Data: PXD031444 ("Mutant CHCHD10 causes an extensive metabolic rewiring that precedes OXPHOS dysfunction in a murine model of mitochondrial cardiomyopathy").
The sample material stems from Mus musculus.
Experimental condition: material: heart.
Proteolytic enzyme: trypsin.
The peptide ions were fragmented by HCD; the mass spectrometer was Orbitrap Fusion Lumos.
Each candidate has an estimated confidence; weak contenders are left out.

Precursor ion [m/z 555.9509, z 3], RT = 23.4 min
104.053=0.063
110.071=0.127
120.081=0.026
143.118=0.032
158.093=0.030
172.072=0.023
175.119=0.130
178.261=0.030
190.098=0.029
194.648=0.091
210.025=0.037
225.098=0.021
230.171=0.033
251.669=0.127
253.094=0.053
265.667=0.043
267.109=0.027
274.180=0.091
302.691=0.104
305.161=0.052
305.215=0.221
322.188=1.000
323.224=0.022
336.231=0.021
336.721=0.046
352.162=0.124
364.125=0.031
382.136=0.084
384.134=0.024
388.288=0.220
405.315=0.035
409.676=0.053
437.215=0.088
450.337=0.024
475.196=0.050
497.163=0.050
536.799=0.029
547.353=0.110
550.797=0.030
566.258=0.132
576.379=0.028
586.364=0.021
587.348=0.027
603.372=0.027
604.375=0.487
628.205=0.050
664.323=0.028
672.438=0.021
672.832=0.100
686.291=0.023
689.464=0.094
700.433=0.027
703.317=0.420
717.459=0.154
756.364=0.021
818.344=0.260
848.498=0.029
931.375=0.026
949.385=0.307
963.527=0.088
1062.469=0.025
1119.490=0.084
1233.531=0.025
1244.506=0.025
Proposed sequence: [TMTpro]-KNGLMDHEDFR (prob. 60%) or K[TMTpro]NGLMDHEDFR (prob. 35%)
The site of the modification is ambiguous.
From protein: Alpha-actinin-2 (Actn2, Q9JI91) | Protein positions: 769-779
Interpreted peaks, assuming the first:
104.053=0.063 imm(M)
110.071=0.127 imm(H)
120.081=0.026 imm(F)
143.118=0.032 ?
158.093=0.030 y1-NH3
172.072=0.023 int NG
175.119=0.130 y1
178.261=0.030 ?
190.098=0.029 ?
194.648=0.091 ?
210.025=0.037 ?
225.098=0.021 int DH-CO
230.171=0.033 ?
251.669=0.127 ?
253.094=0.053 int DH
265.667=0.043 b2-NH3^2
267.109=0.027 int HE
274.180=0.091 b2^2
302.691=0.104 b3^2
305.161=0.052 y2-NH3
305.215=0.221 cleaved tag
322.188=1.000 y2
323.224=0.022 ?
336.231=0.021 ?
336.721=0.046 ?
352.162=0.124 y5^2
364.125=0.031 int DHE-H2O
382.136=0.084 int DHE
384.134=0.024 int MDH
388.288=0.220 ?
405.315=0.035 a1
409.676=0.053 y6^2
437.215=0.088 y3
450.337=0.024 ?
475.196=0.050 y7^2
497.163=0.050 int DHED
536.799=0.029 ?
547.353=0.110 b2
550.797=0.030 b7^2
566.258=0.132 y4
576.379=0.028 a3
586.364=0.021 b3-H2O
587.348=0.027 b3-NH3
603.372=0.027 ?
604.375=0.487 b3
628.205=0.050 ?
664.323=0.028 b9-NH3^2
672.438=0.021 ?
672.832=0.100 b9^2
686.291=0.023 y5-NH3
689.464=0.094 a4
700.433=0.027 b4-NH3
703.317=0.420 y5
717.459=0.154 b4
756.364=0.021 ?
818.344=0.260 y6
848.498=0.029 b5
931.375=0.026 y7-H2O
949.385=0.307 y7
963.527=0.088 b6
1062.469=0.025 y8
1119.490=0.084 y9
1233.531=0.025 y10
1244.506=0.025 ?